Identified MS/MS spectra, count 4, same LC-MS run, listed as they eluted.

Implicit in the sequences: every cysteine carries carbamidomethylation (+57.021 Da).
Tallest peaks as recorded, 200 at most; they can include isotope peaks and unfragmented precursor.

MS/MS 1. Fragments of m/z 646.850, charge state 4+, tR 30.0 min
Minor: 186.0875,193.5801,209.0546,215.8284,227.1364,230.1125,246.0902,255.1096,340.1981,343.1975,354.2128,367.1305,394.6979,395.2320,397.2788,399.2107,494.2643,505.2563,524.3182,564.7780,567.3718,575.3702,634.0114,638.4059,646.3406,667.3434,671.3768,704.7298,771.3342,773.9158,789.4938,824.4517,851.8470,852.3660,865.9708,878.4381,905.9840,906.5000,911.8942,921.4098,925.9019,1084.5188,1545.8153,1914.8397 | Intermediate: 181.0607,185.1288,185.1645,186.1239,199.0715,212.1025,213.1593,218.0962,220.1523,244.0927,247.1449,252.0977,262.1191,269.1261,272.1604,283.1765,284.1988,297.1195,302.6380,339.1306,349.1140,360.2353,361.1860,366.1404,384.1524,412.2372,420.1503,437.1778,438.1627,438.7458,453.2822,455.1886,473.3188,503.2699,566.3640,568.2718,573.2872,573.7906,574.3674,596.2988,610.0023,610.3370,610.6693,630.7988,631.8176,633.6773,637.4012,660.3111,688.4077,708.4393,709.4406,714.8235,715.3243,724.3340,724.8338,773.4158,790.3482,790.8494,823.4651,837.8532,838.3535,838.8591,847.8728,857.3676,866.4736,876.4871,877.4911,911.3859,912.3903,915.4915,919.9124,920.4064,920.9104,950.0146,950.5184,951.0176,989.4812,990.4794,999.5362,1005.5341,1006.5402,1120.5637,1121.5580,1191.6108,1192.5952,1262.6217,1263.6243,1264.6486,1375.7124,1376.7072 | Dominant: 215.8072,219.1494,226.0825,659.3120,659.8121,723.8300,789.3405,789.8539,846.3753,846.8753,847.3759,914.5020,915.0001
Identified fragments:
  360.2353 y3
  473.3188 y4
  574.3674 y5
  688.4077 y6
  395.2320 y7++
  876.4871 y8
  438.7458 y8++
  1005.5341 y9
  503.2699 y9++
  1120.5637 y10
  1191.6108 y11
  596.2988 y11++
  1262.6217 y12
  631.8176 y12++
  1375.7124 y13
  1545.8153 y15
  773.4158 y15++
  865.9708 y17++
  914.5020 y18++
  610.0023 y18+++
  950.0146 y19++
  633.6773 y19+++
  999.5362 y20++
  244.0927 b2
  671.3768 y6-NH3
  494.2643 y9-H2O++
  905.9840 y18-NH3++
  226.0825 b2-H2O
  297.1195 b3-H2O
  384.1524 b4-H2O
  455.1886 b5-H2O
  568.2718 b6-H2O
  667.3434 b7-H2O
  212.1025 int(ASA-H2O)
  230.1125 int(ASA)
  272.1604 int(SAI)
  283.1765 int(PGK)
  340.1981 int(PGKG)
  343.1975 int(ASAI)
  354.2128 int(APGK)
  453.2822 int(PGKGL)
  566.3640 int(PGKGLL)
  567.3718 int(PGKGLL) isotope
  575.3702 y5 isotope
  610.3370 y18+++ isotope
  610.6693 y18+++ 2nd isotope
  634.0114 y19+++ isotope
  773.9158 y15++ isotope
  866.4736 y17++ isotope
  877.4911 y8 isotope
  915.0001 y18++ isotope
  950.5184 y19++ isotope
  951.0176 y19++ 2nd isotope
  1006.5402 y9 isotope
  1121.5580 y10 isotope
  1263.6243 y12 isotope
  1376.7072 y13 isotope
Plausible peptides: {"ENASAIVAPGKGLLAADESTNTIGKR as its M+1 isotope": 0.99}
Monoisotopic mass: 2582.3664 Da; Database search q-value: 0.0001

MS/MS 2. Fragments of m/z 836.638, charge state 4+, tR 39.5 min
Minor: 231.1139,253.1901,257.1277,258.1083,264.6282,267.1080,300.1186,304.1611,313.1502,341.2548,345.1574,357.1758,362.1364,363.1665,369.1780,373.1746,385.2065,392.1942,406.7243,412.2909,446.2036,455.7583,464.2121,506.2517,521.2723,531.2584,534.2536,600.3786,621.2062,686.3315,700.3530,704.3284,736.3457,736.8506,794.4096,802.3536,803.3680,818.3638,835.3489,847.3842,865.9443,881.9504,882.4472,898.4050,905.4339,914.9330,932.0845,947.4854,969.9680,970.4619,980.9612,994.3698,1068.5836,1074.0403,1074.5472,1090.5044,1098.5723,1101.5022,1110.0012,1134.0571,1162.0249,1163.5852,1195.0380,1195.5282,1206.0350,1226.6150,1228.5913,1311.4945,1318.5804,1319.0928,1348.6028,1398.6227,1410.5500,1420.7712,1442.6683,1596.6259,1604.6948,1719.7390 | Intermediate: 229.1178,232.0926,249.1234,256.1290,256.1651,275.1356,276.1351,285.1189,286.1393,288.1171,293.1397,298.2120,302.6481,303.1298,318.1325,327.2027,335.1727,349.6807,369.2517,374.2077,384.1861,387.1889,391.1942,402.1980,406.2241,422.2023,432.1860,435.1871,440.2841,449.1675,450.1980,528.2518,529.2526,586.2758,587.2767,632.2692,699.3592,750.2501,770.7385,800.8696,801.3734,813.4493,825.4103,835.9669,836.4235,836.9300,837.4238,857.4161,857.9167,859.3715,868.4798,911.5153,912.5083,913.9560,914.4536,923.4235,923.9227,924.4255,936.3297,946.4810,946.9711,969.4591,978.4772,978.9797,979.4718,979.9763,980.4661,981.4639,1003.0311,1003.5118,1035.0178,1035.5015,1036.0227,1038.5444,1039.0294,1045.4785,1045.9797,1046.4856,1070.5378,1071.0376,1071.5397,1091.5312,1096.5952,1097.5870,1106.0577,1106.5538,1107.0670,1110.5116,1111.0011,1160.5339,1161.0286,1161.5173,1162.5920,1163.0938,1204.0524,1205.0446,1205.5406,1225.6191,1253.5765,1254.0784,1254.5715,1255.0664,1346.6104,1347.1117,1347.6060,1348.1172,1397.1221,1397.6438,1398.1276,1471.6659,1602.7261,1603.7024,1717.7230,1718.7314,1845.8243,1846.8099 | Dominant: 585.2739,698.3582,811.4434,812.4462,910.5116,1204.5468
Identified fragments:
  304.1611 y2
  391.1942 y3
  528.2518 y4
  264.6282 y4++
  585.2739 y5
  293.1397 y5++
  698.3582 y6
  349.6807 y6++
  811.4434 y7
  406.2241 y7++
  910.5116 y8
  455.7583 y8++
  1096.5952 y9
  1225.6191 y10
  1442.6683 y12
  1602.7261 y13
  1717.7230 y14
  859.3715 y14++
  1845.8243 y15
  923.4235 y15++
  1045.4785 y17++
  1110.0012 y18++
  1160.5339 y19++
  1204.0524 y20++
  1253.5765 y21++
  1346.6104 y23++
  1397.1221 y24++
  402.1980 b5
  794.4096 y7-NH3
  1101.5022 y18-NH3++
  1195.0380 y20-H2O++
  256.1290 b3-H2O
  313.1502 b4-H2O
  384.1861 b5-H2O
  531.2584 b6-H2O
  818.3638 b9-H2O
  229.1178 int(EV)
  231.1139 int(FT-H2O)
  232.0926 int(SSG)
  249.1234 int(FT)
  276.1351 int(GAF)
  286.1393 int(GEV)
  288.1171 int(TGE)
  303.1298 int(SSGA)
  362.1364 int(TEM)
  363.1665 int(SGAF)
  387.1889 int(TGEV)
  435.1871 int(FTGE)
  449.1675 int(STEM)
  392.1942 y3 isotope
  406.7243 y7++ isotope
  529.2526 y4 isotope
  586.2758 y5 isotope
  587.2767 y5 2nd isotope
  699.3592 y6 isotope
  812.4462 y7 isotope
  813.4493 y7 2nd isotope
  911.5153 y8 isotope
  923.9227 y15++ isotope
  924.4255 y15++ 2nd isotope
  1045.9797 y17++ isotope
  1046.4856 y17++ 2nd isotope
  1110.5116 y18++ isotope
  1161.0286 y19++ isotope
  1204.5468 y20++ isotope
  1205.0446 y20++ 2nd isotope
  1205.5406 y20++ 3rd isotope
  1226.6150 y10 isotope
  1254.0784 y21++ isotope
  1254.5715 y21++ 2nd isotope
  1255.0664 y21++ 3rd isotope
  1347.1117 y23++ isotope
  1347.6060 y23++ 2nd isotope
  1348.1172 y23++ 3rd isotope
  1718.7314 y14 isotope
  1719.7390 y14 2nd isotope
Plausible peptides: {"VSSGAFTGEVSTEMIKDCGCEWVILGHSER as its M+2 isotope": 0.99}
Monoisotopic mass: 3340.5162 Da; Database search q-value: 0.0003

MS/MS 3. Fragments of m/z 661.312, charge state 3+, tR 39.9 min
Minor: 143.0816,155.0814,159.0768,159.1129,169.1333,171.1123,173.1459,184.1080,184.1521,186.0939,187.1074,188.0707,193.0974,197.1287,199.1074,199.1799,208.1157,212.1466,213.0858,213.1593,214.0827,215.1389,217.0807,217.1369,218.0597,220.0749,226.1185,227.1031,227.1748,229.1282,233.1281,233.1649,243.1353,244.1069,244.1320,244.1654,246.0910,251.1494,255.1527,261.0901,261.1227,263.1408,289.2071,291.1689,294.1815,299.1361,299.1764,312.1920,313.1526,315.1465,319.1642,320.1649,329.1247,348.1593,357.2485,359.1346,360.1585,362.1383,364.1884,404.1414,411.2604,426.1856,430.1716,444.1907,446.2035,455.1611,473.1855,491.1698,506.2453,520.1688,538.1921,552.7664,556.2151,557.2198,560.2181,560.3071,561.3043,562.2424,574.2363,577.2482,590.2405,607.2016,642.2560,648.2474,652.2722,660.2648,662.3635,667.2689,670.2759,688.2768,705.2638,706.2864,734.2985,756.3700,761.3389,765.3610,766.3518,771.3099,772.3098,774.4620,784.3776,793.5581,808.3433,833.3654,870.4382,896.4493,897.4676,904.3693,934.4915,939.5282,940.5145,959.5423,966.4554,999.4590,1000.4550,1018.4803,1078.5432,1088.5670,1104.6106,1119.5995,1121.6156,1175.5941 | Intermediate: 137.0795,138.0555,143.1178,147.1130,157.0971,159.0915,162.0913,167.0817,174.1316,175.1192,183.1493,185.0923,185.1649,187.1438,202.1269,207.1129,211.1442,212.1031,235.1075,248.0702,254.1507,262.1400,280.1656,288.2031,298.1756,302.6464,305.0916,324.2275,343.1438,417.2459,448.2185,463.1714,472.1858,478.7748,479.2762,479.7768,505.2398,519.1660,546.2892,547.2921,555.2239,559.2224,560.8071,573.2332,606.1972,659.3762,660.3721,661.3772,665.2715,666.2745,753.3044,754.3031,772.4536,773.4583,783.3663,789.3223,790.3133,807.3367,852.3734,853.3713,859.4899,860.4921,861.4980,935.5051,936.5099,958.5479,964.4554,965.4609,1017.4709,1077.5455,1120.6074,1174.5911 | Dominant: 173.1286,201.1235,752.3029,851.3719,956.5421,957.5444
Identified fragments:
  147.1130 y1
  262.1400 y2
  448.2185 y3
  505.2398 y4
  665.2715 y5
  752.3029 y6
  851.3719 y7
  426.1856 y7++
  964.4554 y8
  1077.5455 y9
  1174.5911 y10
  235.1075 b2
  446.2035 b4
  577.2482 b5
  706.2864 b6
  807.3367 b7
  1017.4709 b9
  244.1320 y2-H2O
  648.2474 y5-NH3
  734.2985 y6-H2O
  833.3654 y7-H2O
  560.2181 b5-NH3
  688.2768 b6-H2O
  789.3223 b7-H2O
  790.3133 b7-NH3
  999.4590 b9-H2O
  207.1129 a2
  294.1815 int(TPL-H2O)
  299.1361 int(SPN)
  305.0916 int(SCG)
  312.1920 int(TPL)
  324.2275 int(PLI)
  343.1438 int(PNM)
  359.1346 int(GWD)
  362.1383 int(MET)
  404.1414 int(CGW)
  472.1858 int(PNME)
  491.1698 int(SCGW)
  519.1660 int(CGWD)
  573.2332 int(PNMET)
  159.0915 imm(W)
  208.1157 a2 isotope
  263.1408 y2 isotope
  473.1855 int(PNME) isotope
  506.2453 y4 isotope
  520.1688 int(CGWD) isotope
  574.2363 int(PNMET) isotope
  666.2745 y5 isotope
  753.3044 y6 isotope
  754.3031 y6 2nd isotope
  808.3433 b7 isotope
  852.3734 y7 isotope
  853.3713 y7 2nd isotope
  965.4609 y8 isotope
  1000.4550 b9-H2O isotope
  1018.4803 b9 isotope
  1078.5432 y9 isotope
  1175.5941 y10 isotope
Plausible peptides: {"FSPNMETPLIVSCGWDK as its M+1 isotope": 0.99}
Monoisotopic mass: 1979.9121 Da; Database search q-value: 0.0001

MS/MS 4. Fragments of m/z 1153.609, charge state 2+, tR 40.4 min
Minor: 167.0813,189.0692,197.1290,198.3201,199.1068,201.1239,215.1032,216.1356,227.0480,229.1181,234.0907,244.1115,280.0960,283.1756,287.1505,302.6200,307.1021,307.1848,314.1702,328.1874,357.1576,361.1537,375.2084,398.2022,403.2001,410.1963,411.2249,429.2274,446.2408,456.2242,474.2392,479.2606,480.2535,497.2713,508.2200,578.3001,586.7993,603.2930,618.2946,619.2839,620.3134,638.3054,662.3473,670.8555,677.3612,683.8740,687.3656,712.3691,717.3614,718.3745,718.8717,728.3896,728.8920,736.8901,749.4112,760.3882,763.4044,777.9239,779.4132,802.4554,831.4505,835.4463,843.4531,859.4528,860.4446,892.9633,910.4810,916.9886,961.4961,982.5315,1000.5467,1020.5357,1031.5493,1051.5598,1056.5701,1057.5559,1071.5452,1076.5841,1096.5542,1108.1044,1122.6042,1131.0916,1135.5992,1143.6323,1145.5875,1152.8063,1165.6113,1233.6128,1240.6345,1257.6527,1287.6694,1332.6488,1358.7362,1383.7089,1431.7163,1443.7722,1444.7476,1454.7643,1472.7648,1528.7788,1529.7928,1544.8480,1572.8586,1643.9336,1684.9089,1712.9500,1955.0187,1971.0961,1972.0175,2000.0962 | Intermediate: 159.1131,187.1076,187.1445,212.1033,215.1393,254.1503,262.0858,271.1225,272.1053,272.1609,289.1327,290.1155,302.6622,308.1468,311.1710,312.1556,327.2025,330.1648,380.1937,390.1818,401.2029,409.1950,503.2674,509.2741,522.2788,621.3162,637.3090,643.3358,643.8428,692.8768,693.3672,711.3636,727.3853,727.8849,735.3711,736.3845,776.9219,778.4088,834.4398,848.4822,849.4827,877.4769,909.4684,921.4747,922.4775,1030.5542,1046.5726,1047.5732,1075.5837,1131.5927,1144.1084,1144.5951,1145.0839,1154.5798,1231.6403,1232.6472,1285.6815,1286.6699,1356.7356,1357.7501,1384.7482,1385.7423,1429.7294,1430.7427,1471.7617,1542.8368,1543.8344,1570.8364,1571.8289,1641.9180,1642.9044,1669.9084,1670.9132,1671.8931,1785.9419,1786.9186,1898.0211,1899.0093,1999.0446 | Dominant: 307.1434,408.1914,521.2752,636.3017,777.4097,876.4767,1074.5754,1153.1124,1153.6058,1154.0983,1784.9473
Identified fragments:
  307.1434 y2
  408.1914 y3
  521.2752 y4
  636.3017 y5
  735.3711 y6
  834.4398 y7
  921.4747 y8
  1020.5357 y9
  1231.6403 y11
  1429.7294 y13
  1528.7788 y14
  1684.9089 y15
  1096.5542 y20++
  215.1393 b2
  272.1609 b3
  403.2001 b4
  474.2392 b5
  621.3162 b6
  777.4097 b7
  876.4767 b8
  1074.5754 b10
  1285.6815 b12
  643.3358 b12++
  1384.7482 b13
  692.8768 b13++
  1471.7617 b14
  736.3845 b14++
  1570.8364 b15
  1669.9084 b16
  1784.9473 b17
  892.9633 b17++
  1898.0211 b18
  1999.0446 b19
  289.1327 y2-H2O
  290.1155 y2-NH3
  390.1818 y3-H2O
  503.2674 y4-H2O
  618.2946 y5-H2O
  619.2839 y5-NH3
  717.3614 y6-H2O
  197.1290 b2-H2O
  254.1503 b3-H2O
  456.2242 b5-H2O
  603.2930 b6-H2O
  760.3882 b7-NH3
  859.4528 b8-NH3
  1056.5701 b10-H2O
  1057.5559 b10-NH3
  683.8740 b13-H2O++
  1454.7643 b14-NH3
  727.3853 b14-H2O++
  776.9219 b15-H2O++
  1071.5452 b20-NH3++
  187.1445 a2
  375.2084 a4
  446.2408 a5
  749.4112 a7
  848.4822 a8
  1443.7722 a14
  1641.9180 a16
  1144.1084 prec-H2O++
  1144.5951 prec-NH3++
  1153.1124 prec++
  159.1131 int(VS-CO)
  187.1076 int(VS)
  189.0692 int(GM)
  199.1068 int(PT)
  201.1239 int(DL-CO)
  212.1033 int(PN)
  215.1032 int(VD)
  229.1181 int(DL)
  234.0907 int(TC-CO)
  262.0858 int(TC)
  311.1710 int(PNV)
  312.1556 int(DLT-H2O)
  314.1702 int(VVD)
  328.1874 int(VDL)
  330.1648 int(DLT)
  361.1537 int(TGMA)
  398.2022 int(PNVS)
  401.2029 int(SVVD)
  497.2713 int(PNVSV)
  509.2741 int(PTPNV)
  308.1468 y2 isotope
  409.1950 y3 isotope
  410.1963 y3 2nd isotope
  522.2788 y4 isotope
  637.3090 y5 isotope
  643.8428 b12++ isotope
  727.8849 b14-H2O++ isotope
  728.3896 b14-H2O++ 2nd isotope
  728.8920 b14-H2O++ 3rd isotope
  736.8901 b14++ isotope
  778.4088 b7 isotope
  779.4132 b7 2nd isotope
  835.4463 y7 isotope
  849.4827 a8 isotope
  877.4769 b8 isotope
  922.4775 y8 isotope
  1075.5837 b10 isotope
  1076.5841 b10 2nd isotope
  1153.6058 prec++ isotope
  1154.0983 prec++ 2nd isotope
  1232.6472 y11 isotope
  1385.7423 b13 isotope
  1430.7427 y13 isotope
  1472.7648 b14 isotope
  1529.7928 y14 isotope
  1571.8289 b15 isotope
  1670.9132 b16 isotope
  1785.9419 b17 isotope
  1899.0093 b18 isotope
Plausible peptides: {"LTGMAFRVPTPNVSVVDLTCK as its M+1 isotope": 0.99}
Monoisotopic mass: 2304.1970 Da; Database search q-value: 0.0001

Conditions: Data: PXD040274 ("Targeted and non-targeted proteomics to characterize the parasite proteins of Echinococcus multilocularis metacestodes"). The sample under study is from Echinococcus multilocularis. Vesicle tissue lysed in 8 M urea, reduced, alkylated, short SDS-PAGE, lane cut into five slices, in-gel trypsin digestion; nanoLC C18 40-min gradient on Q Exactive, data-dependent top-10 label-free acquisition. Sample details: material: metacestode vesicle tissue; method: nanoLC C18, Q Exactive, data-dependent label-free. The protease here was trypsin. MS2 fragmentation method: HCD.